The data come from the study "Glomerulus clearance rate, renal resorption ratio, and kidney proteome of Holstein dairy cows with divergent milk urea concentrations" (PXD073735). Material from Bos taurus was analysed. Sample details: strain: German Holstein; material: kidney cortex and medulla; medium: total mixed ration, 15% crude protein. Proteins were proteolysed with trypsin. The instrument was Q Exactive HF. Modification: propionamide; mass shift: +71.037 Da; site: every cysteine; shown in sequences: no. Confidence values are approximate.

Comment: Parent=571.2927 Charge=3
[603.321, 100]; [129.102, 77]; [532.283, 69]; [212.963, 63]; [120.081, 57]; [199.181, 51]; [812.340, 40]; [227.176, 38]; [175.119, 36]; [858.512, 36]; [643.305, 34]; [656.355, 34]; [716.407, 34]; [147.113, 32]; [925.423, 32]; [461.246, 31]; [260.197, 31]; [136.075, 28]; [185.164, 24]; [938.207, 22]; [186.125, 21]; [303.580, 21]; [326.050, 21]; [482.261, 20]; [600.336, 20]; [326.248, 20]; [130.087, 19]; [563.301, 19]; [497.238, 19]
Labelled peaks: 175.12 y1, 461.25 y4, 532.28 y5, 603.32 y6, 716.41 y7, 812.34 b8, 925.42 b9, 482.26 int PAELA
ID: DGNLDPAELAIAASAQR
Est. probability: 90%
Theoretical neutral mass: 1710.8537 Da
Error: +1.5 ppm
Cleavages seen: 7 of 16
Source protein: Valine--tRNA ligase, mitochondrial (VARS2, F1N6L1)
Location: 768-784
Precursor neutral mass: 1710.856 Da